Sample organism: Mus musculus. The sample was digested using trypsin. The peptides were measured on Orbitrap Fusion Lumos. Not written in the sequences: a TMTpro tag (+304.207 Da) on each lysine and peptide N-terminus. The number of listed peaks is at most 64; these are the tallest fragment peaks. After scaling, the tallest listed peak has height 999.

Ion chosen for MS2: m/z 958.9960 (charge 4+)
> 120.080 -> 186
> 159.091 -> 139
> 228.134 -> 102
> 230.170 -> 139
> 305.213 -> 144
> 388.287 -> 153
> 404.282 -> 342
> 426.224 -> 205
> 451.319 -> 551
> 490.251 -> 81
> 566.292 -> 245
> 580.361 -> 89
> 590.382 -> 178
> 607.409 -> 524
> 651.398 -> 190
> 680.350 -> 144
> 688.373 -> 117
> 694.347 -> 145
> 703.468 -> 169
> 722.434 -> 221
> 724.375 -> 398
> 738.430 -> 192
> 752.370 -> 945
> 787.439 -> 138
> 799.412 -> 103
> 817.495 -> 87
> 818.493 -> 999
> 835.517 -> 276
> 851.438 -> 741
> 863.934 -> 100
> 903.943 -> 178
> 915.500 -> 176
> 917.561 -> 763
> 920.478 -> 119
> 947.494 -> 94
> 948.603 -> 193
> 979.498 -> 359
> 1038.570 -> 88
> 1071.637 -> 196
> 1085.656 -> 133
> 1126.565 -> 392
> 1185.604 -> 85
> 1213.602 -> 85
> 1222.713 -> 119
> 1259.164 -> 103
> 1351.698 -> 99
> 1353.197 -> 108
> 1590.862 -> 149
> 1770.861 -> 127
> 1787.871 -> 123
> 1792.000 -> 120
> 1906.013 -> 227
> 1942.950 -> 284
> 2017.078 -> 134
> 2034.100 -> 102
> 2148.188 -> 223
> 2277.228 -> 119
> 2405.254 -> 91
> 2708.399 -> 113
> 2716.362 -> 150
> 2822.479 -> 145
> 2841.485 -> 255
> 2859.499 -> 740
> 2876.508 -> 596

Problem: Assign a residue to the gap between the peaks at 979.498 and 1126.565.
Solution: Gap of 147.067 observed, consistent with residue mass 147.068 for phenylalanine (F).

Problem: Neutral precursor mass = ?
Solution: Using (m/z − 1.00728) × 4, the mass is 3831.955 Da.

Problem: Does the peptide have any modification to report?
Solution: Yep: oxidation on M2.

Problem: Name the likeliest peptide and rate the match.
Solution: GM[Oxidation]GWVQFSSQEELQNALQQEHHIIDGVK 99%

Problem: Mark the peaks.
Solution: 120.08: Imm-F | 159.09: Imm-W | 228.13: VQ internal | 305.21: whole tag | 451.32: y1 | 566.29: b3 | 590.38: y3-NH3 | 607.41: y3 | 688.37: b4-CH4SO | 722.43: y4 | 724.38: a4 | 752.37: b4 | 787.44: b5-CH4SO | 818.49: y5-NH3 | 835.52: y5 | 851.44: b5 | 915.50: b6-CH4SO | 948.60: y6 | 979.50: b6 | 1085.66: y7 | 1126.57: b7 | 1185.60: a8 | 1213.60: b8 | 1222.71: y8 | 1590.86: y11-NH3 | 1792.00: y13 | 2017.08: y15-NH3 | 2034.10: y15 | 2405.25: y18

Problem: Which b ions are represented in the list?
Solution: b3, b4, b5, b6, b7 and b8.

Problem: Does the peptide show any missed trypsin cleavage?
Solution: Count: 0.

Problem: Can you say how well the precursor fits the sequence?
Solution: Calculation gives m/z 958.9948, hence an error of +1.3 ppm.